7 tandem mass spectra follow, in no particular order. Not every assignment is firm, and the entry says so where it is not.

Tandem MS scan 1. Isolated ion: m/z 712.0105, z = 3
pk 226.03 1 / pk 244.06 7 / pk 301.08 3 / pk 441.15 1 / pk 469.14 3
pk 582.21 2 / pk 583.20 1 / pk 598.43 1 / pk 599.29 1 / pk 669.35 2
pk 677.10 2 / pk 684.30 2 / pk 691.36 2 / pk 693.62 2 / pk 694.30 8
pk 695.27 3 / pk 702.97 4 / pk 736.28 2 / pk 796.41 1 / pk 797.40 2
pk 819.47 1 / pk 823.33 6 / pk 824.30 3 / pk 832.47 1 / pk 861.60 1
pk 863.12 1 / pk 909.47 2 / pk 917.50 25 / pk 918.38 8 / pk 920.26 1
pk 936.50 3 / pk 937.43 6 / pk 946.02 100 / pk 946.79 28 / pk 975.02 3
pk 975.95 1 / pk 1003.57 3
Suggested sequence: KIGDEYFTFITD(cam)C(cam)KDPK (25%); alternatively KIGDEYFTFITDC(cam)K(cam)DPK (20%); alternatively KIGDEYFTFITDC(cam)KD(cam)PK (15%); alternatively KIGD(cam)EYFTFITDC(cam)KDPK (5%)
The peaks do not settle the modification site.
Interpreted peaks for the leading candidate: y16^2 (1003.57), b15^2 (946.02), b8-H2O (936.50)

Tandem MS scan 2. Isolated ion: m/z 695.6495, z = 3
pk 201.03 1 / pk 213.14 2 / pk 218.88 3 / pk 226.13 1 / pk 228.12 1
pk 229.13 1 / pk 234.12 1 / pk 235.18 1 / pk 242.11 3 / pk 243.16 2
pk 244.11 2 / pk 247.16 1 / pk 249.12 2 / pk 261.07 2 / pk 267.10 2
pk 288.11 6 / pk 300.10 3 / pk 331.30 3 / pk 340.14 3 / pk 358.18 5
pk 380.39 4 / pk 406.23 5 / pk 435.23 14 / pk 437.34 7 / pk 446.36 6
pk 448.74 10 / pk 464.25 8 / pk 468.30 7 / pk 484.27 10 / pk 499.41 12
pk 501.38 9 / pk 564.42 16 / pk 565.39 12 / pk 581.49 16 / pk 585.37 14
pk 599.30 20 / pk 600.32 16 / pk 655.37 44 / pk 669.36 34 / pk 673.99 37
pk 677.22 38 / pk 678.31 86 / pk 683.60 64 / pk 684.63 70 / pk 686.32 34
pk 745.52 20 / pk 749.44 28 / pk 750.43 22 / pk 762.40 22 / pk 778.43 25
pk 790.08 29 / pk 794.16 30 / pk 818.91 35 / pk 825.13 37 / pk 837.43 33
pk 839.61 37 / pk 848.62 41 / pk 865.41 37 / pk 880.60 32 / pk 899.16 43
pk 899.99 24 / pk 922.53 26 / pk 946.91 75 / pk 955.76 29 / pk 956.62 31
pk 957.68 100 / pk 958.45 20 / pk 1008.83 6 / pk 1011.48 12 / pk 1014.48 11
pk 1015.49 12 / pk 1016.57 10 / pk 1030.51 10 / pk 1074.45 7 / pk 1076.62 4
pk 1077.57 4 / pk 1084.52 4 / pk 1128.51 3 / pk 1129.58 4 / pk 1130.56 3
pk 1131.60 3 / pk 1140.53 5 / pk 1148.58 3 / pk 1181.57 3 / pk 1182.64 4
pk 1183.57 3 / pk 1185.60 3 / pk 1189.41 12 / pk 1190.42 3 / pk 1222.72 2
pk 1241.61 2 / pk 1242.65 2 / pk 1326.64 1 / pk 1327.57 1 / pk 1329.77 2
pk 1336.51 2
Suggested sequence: (cam)-GQNDLMGTAEDFADQFLR (25%); alternatively GQND(cam)LMGTAEDFADQFLR (10%)
The peaks do not settle the modification site.
Interpreted peaks for the leading candidate: y2 (288.11), y3 (435.23), y5 (678.31), y6 (749.44), y7^2 (448.74), y8 (1011.48), y9 (1140.53), b5 (585.37), b10 (1074.45), b11 (1189.41), b12 (1336.51), b16^2 (899.16), b17^2 (955.76), b9-H2O^2 (464.25), b17-H2O^2 (946.91), b11 iso1 (1190.42)

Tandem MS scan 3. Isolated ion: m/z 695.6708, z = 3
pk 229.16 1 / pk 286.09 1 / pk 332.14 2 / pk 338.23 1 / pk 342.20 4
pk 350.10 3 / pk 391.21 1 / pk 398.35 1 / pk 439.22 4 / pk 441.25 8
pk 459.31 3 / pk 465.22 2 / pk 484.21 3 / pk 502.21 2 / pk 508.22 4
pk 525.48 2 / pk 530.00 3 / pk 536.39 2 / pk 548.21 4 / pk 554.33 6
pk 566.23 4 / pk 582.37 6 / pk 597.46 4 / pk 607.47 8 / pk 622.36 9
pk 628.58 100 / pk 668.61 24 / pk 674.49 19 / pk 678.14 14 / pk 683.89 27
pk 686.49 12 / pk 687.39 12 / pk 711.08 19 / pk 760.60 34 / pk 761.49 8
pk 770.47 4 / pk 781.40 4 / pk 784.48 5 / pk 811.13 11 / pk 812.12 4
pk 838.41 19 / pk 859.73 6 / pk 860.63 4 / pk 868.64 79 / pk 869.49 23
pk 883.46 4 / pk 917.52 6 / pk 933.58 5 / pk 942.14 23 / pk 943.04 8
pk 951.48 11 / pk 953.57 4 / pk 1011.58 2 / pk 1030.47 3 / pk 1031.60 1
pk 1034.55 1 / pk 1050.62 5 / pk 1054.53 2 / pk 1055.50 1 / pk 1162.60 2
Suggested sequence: SDM(ox)N(deam)TVLNYIFSHAQVTK (98%)
Modifications: oxidation on M3 and deamidation on N4; Formula: C91H141N23O31S; Error: +1.0 ppm; Explained intensity: 50%; Order not shown by the fragments: S1-D2, L7-N8, F11-S12, H13-K18
Interpreted peaks: y6^2 (342.20), y8 (917.52), y8^2 (459.31), y9 (1030.47), y10^2 (597.46), y12^2 (711.08), y13^2 (760.60), y14^2 (811.13), y15^2 (868.64), y16^2 (942.14), y16^3 (628.58), b3 (350.10), b5 (566.23), b5-H2O (548.21), y9 iso1 (1031.60)

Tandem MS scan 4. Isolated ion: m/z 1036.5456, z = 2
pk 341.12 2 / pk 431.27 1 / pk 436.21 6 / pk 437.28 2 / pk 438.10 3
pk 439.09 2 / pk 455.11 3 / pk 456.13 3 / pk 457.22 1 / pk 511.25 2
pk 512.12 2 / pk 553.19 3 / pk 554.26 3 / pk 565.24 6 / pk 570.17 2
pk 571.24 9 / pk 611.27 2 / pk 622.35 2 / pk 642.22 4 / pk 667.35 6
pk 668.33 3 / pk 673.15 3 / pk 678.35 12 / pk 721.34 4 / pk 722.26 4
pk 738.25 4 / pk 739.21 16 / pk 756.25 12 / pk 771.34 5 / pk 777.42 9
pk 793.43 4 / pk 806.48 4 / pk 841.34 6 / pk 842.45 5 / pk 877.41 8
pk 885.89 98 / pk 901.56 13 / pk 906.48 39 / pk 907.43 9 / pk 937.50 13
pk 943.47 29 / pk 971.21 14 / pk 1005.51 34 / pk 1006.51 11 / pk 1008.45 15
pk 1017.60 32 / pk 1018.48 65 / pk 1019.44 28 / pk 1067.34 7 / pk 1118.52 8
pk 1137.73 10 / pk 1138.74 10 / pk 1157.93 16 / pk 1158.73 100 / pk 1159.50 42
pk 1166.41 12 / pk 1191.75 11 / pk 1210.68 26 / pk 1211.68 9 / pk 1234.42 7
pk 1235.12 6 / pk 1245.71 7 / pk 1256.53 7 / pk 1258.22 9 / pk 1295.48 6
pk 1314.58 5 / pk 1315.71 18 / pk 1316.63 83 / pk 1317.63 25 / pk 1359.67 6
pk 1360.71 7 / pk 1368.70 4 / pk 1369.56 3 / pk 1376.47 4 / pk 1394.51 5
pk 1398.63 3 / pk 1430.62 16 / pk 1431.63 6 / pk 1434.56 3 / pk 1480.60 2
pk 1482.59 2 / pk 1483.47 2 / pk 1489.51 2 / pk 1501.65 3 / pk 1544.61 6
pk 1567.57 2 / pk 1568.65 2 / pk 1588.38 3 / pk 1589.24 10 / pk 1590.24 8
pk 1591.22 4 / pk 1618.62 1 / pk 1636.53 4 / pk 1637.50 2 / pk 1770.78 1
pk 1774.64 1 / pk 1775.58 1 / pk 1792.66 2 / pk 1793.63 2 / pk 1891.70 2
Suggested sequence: SVDPENNPTLVEVLEGVVR(+6) (90%)
Modifications: a heavy SILAC label on R19; Formula: C83[13C]6H148N24O32; Error: -6.1 ppm; Explained intensity: 41%; Order not shown by the fragments: S1-V2, P4-N6, P8-T9, G16-R19
Interpreted peaks: y4 (436.21), y5 (565.24), y6 (678.35), y7 (777.42), y8 (906.48), y9 (1005.51), y10 (1118.52), y12 (1316.63), y13 (1430.62), y16^2 (885.89), y17^2 (943.47), b6 (642.22), b7 (756.25), b10 (1067.34), b11 (1166.41), b12 (1295.48), b13 (1394.51), b7-H2O (738.25), b7-NH3 (739.21), y4 iso1 (437.28), y8 iso1 (907.43), y9 iso1 (1006.51), y12 iso1 (1317.63), y13 iso1 (1431.63)

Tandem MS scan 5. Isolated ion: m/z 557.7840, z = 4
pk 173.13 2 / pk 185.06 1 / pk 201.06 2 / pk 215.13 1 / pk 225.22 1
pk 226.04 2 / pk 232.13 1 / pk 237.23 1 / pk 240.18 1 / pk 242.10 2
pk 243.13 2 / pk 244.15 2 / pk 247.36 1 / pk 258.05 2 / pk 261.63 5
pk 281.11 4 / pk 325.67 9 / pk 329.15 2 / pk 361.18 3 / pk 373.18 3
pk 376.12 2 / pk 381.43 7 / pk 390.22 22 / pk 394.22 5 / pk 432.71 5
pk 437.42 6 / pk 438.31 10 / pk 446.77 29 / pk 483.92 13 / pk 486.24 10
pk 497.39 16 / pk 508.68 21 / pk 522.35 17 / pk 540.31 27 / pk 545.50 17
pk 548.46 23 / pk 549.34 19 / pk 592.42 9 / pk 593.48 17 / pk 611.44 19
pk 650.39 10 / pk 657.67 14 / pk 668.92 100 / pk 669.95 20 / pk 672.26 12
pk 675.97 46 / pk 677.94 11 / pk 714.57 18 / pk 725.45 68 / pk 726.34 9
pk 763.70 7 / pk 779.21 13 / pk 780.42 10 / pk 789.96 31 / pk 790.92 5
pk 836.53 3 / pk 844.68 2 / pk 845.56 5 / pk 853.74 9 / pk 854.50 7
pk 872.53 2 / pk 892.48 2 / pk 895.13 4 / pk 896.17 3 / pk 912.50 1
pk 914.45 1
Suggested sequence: NR(+10)LQQELDDLTVDLDHQR(+10) (99%)
Modifications: a heavy SILAC label on R2 and a heavy SILAC label on R18; Formula: C79[13C]12H150N22[15N]8O34; Error: -1.2 ppm; Explained intensity: 49%; Order not shown by the fragments: N1-R2, L7-D8, D9-L10, T11-R18
Interpreted peaks: y8^2 (497.39), y10^2 (611.44), y12^2 (725.45), y12^3 (483.92), y13^2 (789.96), y14^2 (853.74), b2 (281.11), b3 (394.22), b4 (522.35), b4^2 (261.63), b5 (650.39), b5^2 (325.67), b6 (779.21), b6^2 (390.22), b3-H2O (376.12), b7^2 or y7^2 (446.77), y11^2 or b11^2 (668.92)

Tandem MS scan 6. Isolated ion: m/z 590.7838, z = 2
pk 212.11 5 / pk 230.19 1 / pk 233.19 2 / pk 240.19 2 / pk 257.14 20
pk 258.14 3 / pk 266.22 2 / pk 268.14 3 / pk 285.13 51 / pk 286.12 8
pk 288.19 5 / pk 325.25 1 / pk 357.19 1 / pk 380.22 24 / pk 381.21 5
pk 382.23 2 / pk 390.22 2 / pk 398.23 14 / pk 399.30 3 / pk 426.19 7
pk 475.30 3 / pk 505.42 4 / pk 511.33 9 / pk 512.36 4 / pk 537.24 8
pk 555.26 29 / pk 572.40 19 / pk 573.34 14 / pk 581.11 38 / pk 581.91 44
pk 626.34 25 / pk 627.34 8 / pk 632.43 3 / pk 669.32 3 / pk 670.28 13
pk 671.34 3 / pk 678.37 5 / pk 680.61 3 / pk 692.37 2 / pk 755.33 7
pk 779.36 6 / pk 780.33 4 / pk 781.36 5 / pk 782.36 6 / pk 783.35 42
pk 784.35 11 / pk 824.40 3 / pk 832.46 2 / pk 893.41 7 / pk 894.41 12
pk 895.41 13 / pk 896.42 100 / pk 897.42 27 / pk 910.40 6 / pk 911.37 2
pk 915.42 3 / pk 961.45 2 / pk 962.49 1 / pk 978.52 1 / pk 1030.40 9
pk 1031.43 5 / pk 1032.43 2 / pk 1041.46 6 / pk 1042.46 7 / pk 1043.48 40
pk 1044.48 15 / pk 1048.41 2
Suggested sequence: HFILDEC(cam)DK(+4) (99%)
Modifications: carbamidomethylation on C7 and a SILAC label on K9; Formula: C51H73[2H]4N13O17S; Error: -0.1 ppm; Explained intensity: 67%; Order not shown by the fragments: none
Interpreted peaks: y2 (266.22), y3 (426.19), y4 (555.26), y5 (670.28), y6 (783.35), y7 (896.42), y8 (1043.48), b2 (285.13), b3 (398.23), b4 (511.33), b5 (626.34), b6 (755.33), b7 (915.42), b8 (1030.40), y4-H2O (537.24), b2-NH3 (268.14), b3-H2O (380.22), a2 (257.14), precursor-H2O^2 (581.91), b3 iso1 (399.30), b4 iso1 (512.36), b5 iso1 (627.34), y5 iso1 (671.34), y6 iso1 (784.35), b8 iso1 (1031.43), y8 iso1 (1044.48)

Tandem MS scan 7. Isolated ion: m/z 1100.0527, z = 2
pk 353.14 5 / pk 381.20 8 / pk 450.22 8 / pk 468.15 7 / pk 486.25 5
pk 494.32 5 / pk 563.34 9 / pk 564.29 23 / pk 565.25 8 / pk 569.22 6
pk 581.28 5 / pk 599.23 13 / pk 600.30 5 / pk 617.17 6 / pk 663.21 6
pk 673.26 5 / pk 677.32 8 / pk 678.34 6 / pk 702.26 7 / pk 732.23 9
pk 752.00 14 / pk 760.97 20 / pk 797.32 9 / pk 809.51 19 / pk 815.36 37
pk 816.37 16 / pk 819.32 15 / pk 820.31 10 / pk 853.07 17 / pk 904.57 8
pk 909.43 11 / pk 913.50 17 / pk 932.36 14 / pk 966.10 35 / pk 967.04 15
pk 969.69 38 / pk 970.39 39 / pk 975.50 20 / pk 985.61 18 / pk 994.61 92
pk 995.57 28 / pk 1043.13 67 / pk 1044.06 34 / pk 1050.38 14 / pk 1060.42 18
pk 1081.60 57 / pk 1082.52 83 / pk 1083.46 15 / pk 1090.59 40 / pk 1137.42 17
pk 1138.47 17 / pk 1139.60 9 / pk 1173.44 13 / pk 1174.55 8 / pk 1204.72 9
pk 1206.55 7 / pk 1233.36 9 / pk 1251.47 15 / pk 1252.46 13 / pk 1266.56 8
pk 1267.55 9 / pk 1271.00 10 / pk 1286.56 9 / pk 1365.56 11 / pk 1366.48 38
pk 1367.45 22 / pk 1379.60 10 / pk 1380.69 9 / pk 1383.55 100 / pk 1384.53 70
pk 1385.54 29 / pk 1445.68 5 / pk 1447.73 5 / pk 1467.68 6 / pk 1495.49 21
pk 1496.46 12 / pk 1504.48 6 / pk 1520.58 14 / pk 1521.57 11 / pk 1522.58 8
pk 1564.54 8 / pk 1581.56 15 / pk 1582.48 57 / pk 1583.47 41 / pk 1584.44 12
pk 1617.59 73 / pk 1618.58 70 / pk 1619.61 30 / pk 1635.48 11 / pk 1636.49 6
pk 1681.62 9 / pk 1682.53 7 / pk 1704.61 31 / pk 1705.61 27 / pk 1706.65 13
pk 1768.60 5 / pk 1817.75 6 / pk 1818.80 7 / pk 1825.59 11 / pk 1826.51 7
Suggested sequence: FIIGSVSEDNSEDEISNLVK(+4) (99%)
Modifications: a SILAC label on K20; Formula: C94H147[2H]4N23O37; Error: +0.7 ppm; Explained intensity: 36%; Order not shown by the fragments: F1-I2, E12-E14, S16-K20
Interpreted peaks: y5 (564.29), y6 (677.32), y9 (1050.38), y10 (1137.42), y10^2 (569.22), y11 (1251.47), y12 (1366.48), y13 (1495.49), y14 (1582.48), y15 (1681.62), y16 (1768.60), y17 (1825.59), y17^2 (913.50), y18^2 (970.39), b6 (617.17), b15 (1635.48), y14-H2O (1564.54), b6-H2O (599.23), b8-H2O (815.36), b14-H2O (1504.48), b15-H2O (1617.59), b16-H2O (1704.61), precursor-H2O^2 (1090.59), y5 iso1 (565.25), b6-H2O iso1 (600.30), b8-H2O iso1 (816.37), y11 iso1 (1252.46), y12 iso1 (1367.45), y13 iso1 (1496.46), y14 iso1 (1583.47), b15-H2O iso1 (1618.58), b15 iso1 (1636.49), y15 iso1 (1682.53), y17 iso1 (1826.51)

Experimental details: Organism(s): Homo sapiens. SILAC-labelled 293T cells transfected with tagged constructs; streptavidin affinity purification; pooled samples on SDS-PAGE, in-gel trypsin digestion; nanoLC C18 reversed phase, Orbitrap Velos Pro, data-dependent Top20 CID. Digestion protease: trypsin. Spectra from LTQ Orbitrap Velos. Fragment tolerance: 0.5 m/z.